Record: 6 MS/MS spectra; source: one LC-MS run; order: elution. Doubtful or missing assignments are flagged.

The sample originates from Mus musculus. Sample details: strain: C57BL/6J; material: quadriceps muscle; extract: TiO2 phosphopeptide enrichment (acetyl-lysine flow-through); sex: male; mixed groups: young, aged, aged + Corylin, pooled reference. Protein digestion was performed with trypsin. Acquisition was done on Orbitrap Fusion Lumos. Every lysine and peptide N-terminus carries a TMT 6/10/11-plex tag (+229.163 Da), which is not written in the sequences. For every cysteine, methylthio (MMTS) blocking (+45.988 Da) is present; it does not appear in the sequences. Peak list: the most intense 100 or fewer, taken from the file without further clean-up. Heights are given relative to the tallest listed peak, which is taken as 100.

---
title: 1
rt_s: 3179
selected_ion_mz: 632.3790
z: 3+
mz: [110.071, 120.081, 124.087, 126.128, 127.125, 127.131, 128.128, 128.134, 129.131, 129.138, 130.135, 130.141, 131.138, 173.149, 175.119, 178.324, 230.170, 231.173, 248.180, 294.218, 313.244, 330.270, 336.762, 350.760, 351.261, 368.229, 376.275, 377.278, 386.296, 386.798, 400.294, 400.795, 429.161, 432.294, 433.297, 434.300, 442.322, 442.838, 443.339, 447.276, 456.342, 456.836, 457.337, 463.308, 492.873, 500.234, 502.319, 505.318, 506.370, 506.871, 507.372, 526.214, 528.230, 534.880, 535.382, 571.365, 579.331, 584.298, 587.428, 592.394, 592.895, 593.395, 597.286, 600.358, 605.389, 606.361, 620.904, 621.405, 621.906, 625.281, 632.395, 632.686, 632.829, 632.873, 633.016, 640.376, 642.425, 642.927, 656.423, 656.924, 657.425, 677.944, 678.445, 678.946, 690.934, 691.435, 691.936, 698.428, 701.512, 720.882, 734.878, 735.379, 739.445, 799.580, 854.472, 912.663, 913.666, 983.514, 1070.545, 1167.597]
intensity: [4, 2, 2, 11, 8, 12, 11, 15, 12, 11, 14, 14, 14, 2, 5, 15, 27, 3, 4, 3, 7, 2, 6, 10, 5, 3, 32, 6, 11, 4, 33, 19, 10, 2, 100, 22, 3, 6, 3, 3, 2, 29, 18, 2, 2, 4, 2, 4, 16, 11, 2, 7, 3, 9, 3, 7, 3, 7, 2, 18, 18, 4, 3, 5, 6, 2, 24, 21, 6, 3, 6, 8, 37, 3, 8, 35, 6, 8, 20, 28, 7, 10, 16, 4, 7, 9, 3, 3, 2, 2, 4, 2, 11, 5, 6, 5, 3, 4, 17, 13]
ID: KLVIVGDGACGK picked at isotope +2
Confidence: 99%
Next best: none
PTMs: only the fixed ones
Theoretical neutral mass: 1892.1196 Da
Fragment ions:
  376.275 y1
  433.297 y2
  587.428 b1
  294.218 b1^2
  350.760 b2^2
  799.580 b3
  400.294 b3^2
  912.663 b4
  456.836 b4^2
  506.370 b5^2
  534.880 b6^2
  592.394 b7^2
  620.904 b8^2
  656.423 b9^2
  230.170 intact tag
  126.128 tag reporter
  127.125 tag reporter
  127.131 tag reporter
  128.128 tag reporter
  128.134 tag reporter
  129.131 tag reporter
  129.138 tag reporter
  130.135 tag reporter
  130.141 tag reporter
  131.138 tag reporter
  231.173 intact tag iso1
  351.261 b2^2 iso1
  377.278 y1 iso1
  400.795 b3^2 iso1
  434.300 y2 iso1
  457.337 b4^2 iso1
  506.871 b5^2 iso1
  507.372 b5^2 iso2
  535.382 b6^2 iso1
  592.895 b7^2 iso1
  593.395 b7^2 iso2
  621.405 b8^2 iso1
  621.906 b8^2 iso2
  656.924 b9^2 iso1
  657.425 b9^2 iso2
  913.666 b4 iso1

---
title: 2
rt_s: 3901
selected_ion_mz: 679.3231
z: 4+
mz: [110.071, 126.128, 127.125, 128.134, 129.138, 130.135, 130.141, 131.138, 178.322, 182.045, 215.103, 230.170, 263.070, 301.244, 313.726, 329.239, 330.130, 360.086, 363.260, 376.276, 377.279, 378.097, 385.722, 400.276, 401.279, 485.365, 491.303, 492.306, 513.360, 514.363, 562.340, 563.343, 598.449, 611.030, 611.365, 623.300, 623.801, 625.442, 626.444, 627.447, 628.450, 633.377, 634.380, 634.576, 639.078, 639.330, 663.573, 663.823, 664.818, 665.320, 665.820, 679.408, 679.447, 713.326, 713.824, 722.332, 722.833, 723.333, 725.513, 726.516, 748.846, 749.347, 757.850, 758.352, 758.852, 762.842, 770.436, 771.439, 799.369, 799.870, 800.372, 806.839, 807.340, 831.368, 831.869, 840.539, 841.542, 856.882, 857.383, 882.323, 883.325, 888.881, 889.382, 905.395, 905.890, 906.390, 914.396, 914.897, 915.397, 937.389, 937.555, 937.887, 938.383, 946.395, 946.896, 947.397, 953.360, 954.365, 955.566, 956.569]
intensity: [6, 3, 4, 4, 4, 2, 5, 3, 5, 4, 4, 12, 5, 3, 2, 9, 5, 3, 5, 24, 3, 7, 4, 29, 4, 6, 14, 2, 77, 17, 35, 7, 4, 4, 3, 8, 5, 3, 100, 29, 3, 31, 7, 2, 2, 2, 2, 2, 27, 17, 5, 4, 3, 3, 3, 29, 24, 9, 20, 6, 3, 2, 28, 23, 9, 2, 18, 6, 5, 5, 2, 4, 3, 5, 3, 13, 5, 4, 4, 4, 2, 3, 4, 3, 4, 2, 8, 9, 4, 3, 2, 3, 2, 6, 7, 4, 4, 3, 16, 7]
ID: VAILVDDMADTCGTICHAADK picked at isotope +2
Confidence: 99%
Next best: none
PTMs: only the fixed ones
Theoretical neutral mass: 2711.2867 Da
Fragment ions:
  376.276 y1
  491.303 y2
  562.340 y3
  633.377 y4
  770.436 y5
  385.722 y5^2
  329.239 b1
  400.276 b2
  513.360 b3
  626.444 b4
  725.513 b5
  840.539 b6
  955.566 b7
  937.555 b7-18
  301.244 a1
  485.365 a3
  598.449 a4
  215.103 int. VD
  330.130 int. VDD
  110.071 imm H
  230.170 intact tag
  126.128 tag reporter
  127.125 tag reporter
  128.134 tag reporter
  129.138 tag reporter
  130.135 tag reporter
  130.141 tag reporter
  131.138 tag reporter
  377.279 y1 iso1
  401.279 b2 iso1
  492.306 y2 iso1
  514.363 b3 iso1
  563.343 y3 iso1
  627.447 b4 iso1
  628.450 b4 iso2
  634.380 y4 iso1
  726.516 b5 iso1
  771.439 y5 iso1
  841.542 b6 iso1
  956.569 b7 iso1

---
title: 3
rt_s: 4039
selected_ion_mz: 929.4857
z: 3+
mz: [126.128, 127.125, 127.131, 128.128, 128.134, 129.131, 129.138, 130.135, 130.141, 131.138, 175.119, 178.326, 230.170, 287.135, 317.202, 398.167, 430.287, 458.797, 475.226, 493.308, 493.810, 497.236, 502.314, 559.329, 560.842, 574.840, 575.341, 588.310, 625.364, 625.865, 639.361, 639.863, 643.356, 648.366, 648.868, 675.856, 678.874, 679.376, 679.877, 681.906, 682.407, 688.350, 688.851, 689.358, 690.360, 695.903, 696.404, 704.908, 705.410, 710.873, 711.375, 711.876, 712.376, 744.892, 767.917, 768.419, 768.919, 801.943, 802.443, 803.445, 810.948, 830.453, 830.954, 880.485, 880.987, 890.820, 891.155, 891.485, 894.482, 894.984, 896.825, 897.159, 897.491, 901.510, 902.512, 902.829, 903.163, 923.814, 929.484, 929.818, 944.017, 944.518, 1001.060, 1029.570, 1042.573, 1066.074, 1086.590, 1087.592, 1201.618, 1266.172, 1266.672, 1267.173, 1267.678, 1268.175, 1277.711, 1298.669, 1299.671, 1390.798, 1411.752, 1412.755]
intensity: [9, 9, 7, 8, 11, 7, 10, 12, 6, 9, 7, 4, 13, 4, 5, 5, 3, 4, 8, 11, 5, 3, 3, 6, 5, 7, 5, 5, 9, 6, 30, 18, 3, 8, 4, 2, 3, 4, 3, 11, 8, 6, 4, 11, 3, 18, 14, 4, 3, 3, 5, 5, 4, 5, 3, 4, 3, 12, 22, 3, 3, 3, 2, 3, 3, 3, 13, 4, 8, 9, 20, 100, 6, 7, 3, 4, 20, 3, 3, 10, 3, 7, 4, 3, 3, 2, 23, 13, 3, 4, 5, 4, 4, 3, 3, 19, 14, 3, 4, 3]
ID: SLEKS(ph)YELPDGQVITIGNER
Confidence: 99%
Next best: none
PTMs: phosphorylation on S5
Theoretical neutral mass: 2785.4305 Da
Peptide ends: one end was not made by the enzyme
Fragment ions:
  175.119 y1
  475.226 y4
  588.310 y5
  689.358 y6
  802.443 y7
  901.510 y8
  1029.570 y9
  1086.590 y10
  1201.618 y11
  1298.669 y12
  1411.752 y13
  317.202 b1
  430.287 b2
  559.329 b3
  458.797 b4^2
  688.350 b7^2
  744.892 b8^2
  287.135 y2-17
  493.308 b5-98^2
  574.840 b6-98^2
  1277.711 b7-98
  639.361 b7-98^2
  1390.798 b8-98
  695.903 b8-98^2
  801.943 b10-98^2
  830.453 b11-98^2
  894.482 b12-98^2
  944.017 b13-98^2
  896.825 parent-98^3
  923.814 parent-17^3
  929.484 parent^3
  398.167 int. PDGQ
  497.236 int. PDGQV
  230.170 intact tag
  126.128 tag reporter
  127.125 tag reporter
  127.131 tag reporter
  128.128 tag reporter
  128.134 tag reporter
  129.131 tag reporter
  129.138 tag reporter
  130.135 tag reporter
  130.141 tag reporter
  131.138 tag reporter
  493.810 b5-98^2 iso1
  575.341 b6-98^2 iso1
  639.863 b7-98^2 iso1
  688.851 b7^2 iso1
  690.360 y6 iso1
  696.404 b8-98^2 iso1
  803.445 y7 iso1
  830.954 b11-98^2 iso1
  894.984 b12-98^2 iso1
  902.512 y8 iso1
  944.518 b13-98^2 iso1
  1087.592 y10 iso1
  1299.671 y12 iso1
  1412.755 y13 iso1

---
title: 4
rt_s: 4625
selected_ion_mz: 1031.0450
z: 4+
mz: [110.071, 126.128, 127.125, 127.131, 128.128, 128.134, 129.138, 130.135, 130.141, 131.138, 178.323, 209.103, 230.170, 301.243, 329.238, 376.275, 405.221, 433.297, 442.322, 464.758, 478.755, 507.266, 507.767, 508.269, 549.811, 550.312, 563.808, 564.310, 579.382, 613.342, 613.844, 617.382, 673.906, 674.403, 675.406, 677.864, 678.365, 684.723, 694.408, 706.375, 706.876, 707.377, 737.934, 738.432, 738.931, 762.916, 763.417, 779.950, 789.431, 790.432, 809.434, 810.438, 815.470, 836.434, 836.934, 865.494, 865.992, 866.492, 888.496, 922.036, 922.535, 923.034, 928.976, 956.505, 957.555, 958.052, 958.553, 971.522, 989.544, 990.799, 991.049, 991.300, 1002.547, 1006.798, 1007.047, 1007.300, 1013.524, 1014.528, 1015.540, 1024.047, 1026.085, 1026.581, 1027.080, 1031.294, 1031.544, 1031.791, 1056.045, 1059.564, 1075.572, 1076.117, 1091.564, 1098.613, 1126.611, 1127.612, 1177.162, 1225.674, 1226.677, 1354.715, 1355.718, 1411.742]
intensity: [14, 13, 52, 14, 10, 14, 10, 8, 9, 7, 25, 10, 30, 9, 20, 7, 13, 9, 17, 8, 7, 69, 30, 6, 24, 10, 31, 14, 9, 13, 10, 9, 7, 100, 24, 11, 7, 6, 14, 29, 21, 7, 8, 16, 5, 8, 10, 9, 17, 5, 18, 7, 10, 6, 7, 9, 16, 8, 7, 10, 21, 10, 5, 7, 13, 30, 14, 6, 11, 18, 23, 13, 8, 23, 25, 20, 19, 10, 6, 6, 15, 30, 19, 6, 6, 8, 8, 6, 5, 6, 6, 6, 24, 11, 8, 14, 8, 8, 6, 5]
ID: VIHDN(deam)FGIVEGLM(ox)T(ph)TVHAITATQKTVDGPSGK
Confidence: 90%
Next best: none
PTMs: deamidation on N5, oxidation on M13 and phosphorylation on T14
Theoretical neutral mass: 4120.1524 Da
Fragment ions:
  376.275 y1
  433.297 y2
  617.382 y4
  674.403 y5
  789.431 y6
  888.496 y7
  989.544 y8
  673.906 y9^2
  737.934 y10^2
  329.238 b1
  442.322 b2
  579.382 b3
  694.408 b4
  809.434 b5
  405.221 b5^2
  956.505 b6
  478.755 b6^2
  1013.524 b7
  507.266 b7^2
  1126.611 b8
  563.808 b8^2
  1225.674 b9
  613.342 b9^2
  1354.715 b10
  677.864 b10^2
  1411.742 b11
  706.375 b11^2
  762.916 b12^2
  836.434 b13^2
  779.950 y11-17^2
  815.470 y12-17^2
  865.494 y13-18^2
  865.992 y13-17^2
  922.036 y14-18^2
  922.535 y14-17^2
  957.555 y15-18^2
  958.052 y15-17^2
  1026.085 y16-18^2
  1026.581 y16-17^2
  1076.117 y17-17^2
  301.243 a1
  1098.613 a8
  209.103 int. HA
  110.071 imm H
  230.170 intact tag
  126.128 tag reporter
  127.125 tag reporter
  127.131 tag reporter
  128.128 tag reporter
  128.134 tag reporter
  129.138 tag reporter
  130.135 tag reporter
  130.141 tag reporter
  131.138 tag reporter
  507.767 b7^2 iso1
  508.269 b7^2 iso2
  564.310 b8^2 iso1
  613.844 b9^2 iso1
  675.406 y5 iso1
  678.365 b10^2 iso1
  706.876 b11^2 iso1
  707.377 b11^2 iso2
  763.417 b12^2 iso1
  790.432 y6 iso1
  810.438 b5 iso1
  836.934 b13^2 iso1
  866.492 y13-17^2 iso1
  923.034 y14-17^2 iso1
  958.553 y15-17^2 iso1
  1014.528 b7 iso1
  1027.080 y16-17^2 iso1
  1127.612 b8 iso1
  1226.677 b9 iso1
  1355.718 b10 iso1

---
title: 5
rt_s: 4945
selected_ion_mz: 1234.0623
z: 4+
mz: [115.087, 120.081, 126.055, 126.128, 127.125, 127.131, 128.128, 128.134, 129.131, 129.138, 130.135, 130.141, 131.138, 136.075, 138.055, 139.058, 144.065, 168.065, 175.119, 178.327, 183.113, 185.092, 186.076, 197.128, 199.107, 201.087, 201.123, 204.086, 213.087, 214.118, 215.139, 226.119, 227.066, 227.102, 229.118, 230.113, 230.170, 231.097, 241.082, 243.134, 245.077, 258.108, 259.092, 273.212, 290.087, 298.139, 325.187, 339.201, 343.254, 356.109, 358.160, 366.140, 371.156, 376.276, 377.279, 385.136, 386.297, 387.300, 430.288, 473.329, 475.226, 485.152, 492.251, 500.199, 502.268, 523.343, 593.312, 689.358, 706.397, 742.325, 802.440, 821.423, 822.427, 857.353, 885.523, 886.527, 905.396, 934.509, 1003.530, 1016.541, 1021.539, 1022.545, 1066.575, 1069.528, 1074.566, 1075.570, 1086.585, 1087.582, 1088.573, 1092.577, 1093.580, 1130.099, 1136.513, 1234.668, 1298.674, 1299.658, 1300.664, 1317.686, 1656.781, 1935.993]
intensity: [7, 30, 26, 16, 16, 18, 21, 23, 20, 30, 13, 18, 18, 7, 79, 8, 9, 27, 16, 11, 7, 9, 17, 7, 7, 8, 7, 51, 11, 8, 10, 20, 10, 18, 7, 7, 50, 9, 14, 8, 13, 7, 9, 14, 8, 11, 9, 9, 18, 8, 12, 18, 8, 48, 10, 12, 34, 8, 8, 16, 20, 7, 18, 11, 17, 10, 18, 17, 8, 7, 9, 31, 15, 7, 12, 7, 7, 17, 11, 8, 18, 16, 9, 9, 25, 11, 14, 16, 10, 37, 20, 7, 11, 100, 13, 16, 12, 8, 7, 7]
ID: LCY(ph)VALDFENEM(ox)ATAASSSSLEKSY(ph)ELPDGQVITIGNER picked at isotope +2
Confidence: 20%
Next best: LCY(ph)VALDFENEM(ox)ATAAS(ph)SSSLEKSYELPDGQVITIGNER picked at isotope +2 - 5%; LCY(ph)VALDFENEM(ox)ATAASS(ph)SSLEKSYELPDGQVITIGNER picked at isotope +2 - 5%; LCY(ph)VALDFEN(deam)EM(ox)AT(ph)AASSSSLEKSYELPDGQVITIGNER picked at isotope +1 - 5%; none of these - 65%
Fragment ions, assuming the first:
  175.119 y1
  475.226 y4
  689.358 y6
  802.440 y7
  1086.585 y10
  1298.674 y12
  343.254 b1
  492.251 b2
  120.081 imm F
  136.075 imm Y
  230.170 intact tag
  126.128 tag reporter
  127.125 tag reporter
  127.131 tag reporter
  128.128 tag reporter
  128.134 tag reporter
  129.131 tag reporter
  129.138 tag reporter
  130.135 tag reporter
  130.141 tag reporter
  131.138 tag reporter
  1087.582 y10 iso1

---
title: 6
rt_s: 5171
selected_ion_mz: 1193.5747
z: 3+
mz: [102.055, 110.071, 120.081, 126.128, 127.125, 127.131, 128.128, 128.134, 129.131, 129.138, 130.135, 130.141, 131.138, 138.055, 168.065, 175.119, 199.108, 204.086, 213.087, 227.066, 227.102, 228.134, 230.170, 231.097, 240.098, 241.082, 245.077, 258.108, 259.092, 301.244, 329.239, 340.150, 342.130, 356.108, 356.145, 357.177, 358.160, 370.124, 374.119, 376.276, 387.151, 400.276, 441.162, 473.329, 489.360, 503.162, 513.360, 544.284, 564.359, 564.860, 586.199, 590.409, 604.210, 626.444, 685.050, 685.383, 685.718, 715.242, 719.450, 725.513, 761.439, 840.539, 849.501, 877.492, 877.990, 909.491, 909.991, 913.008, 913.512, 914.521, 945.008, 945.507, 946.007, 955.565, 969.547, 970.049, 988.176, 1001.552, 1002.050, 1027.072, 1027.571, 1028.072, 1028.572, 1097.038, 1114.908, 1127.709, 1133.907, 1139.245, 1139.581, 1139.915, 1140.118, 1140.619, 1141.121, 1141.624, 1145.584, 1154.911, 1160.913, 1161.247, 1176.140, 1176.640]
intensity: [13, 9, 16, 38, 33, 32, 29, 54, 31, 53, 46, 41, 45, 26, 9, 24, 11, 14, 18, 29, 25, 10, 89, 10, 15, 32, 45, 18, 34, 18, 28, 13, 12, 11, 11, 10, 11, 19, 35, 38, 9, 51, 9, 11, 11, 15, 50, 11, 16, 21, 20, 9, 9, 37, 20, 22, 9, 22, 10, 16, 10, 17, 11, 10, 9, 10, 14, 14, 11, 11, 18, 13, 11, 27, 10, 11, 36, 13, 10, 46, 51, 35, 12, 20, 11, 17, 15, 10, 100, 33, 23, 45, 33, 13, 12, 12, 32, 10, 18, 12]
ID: VAILVDDM(ox)ADTCGTICHAADKLLS(ph)AGATR picked at isotope +1
Confidence: 90%
Next best: none
PTMs: oxidation on M8 and phosphorylation on S24
Theoretical neutral mass: 3576.6926 Da
Fragment ions:
  175.119 y1
  329.239 b1
  400.276 b2
  513.360 b3
  626.444 b4
  725.513 b5
  840.539 b6
  955.565 b7
  544.284 y6-98
  1127.709 y9-98
  564.359 y9-98^2
  761.439 y13-98^2
  301.244 a1
  258.108 int. AAD
  110.071 imm H
  230.170 intact tag
  126.128 tag reporter
  127.125 tag reporter
  127.131 tag reporter
  128.128 tag reporter
  128.134 tag reporter
  129.131 tag reporter
  129.138 tag reporter
  130.135 tag reporter
  130.141 tag reporter
  131.138 tag reporter
  564.860 y9-98^2 iso1